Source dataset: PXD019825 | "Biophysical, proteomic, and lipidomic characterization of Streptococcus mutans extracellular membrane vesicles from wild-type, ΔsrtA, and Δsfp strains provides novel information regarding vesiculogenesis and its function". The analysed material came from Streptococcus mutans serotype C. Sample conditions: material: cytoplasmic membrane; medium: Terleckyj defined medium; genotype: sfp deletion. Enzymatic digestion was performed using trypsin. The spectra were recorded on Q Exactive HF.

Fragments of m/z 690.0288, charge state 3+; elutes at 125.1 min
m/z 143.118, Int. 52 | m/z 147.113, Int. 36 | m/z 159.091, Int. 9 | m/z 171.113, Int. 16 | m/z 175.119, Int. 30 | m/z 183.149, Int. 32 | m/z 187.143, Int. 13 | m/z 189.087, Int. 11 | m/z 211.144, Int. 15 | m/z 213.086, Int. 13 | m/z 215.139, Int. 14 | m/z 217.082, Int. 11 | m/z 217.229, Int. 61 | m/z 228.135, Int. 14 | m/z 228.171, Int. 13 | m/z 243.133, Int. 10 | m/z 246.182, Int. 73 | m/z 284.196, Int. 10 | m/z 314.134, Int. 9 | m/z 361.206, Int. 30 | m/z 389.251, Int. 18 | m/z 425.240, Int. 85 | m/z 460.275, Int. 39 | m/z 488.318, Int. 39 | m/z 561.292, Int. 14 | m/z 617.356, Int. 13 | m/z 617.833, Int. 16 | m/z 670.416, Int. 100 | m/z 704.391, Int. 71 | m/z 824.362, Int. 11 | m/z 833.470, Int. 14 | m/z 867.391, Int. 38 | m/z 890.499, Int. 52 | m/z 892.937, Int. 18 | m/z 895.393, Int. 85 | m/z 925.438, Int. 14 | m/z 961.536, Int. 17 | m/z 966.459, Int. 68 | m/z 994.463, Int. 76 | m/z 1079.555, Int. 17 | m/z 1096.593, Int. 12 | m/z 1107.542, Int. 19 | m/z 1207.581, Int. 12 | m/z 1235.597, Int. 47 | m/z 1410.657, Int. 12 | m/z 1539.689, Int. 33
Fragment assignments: 147.113 -> y1, 246.182 -> y2, 361.206 -> y3, 460.275 -> y4, 670.416 -> y6, 833.470 -> y7, 890.499 -> y8, 961.536 -> y9, 892.937 -> y17 2+, 171.113 -> b2, 284.196 -> b3, 895.393 -> b9, 994.463 -> b10, 1107.542 -> b11, 1235.597 -> b13, 228.171 -> y2-H2O, 143.118 -> a2, 1079.555 -> a11, 183.149 -> internal PI-CO, 211.144 -> internal PI, 425.240 -> internal PIVD
Match: GLIESMANGVLAGYPIVDVK plus a sodium ion in place of a proton (+21.982 Da), site not determined
Probability correct: 0.90
Species: Streptococcus mutans
Observed mass: 2067.065 Da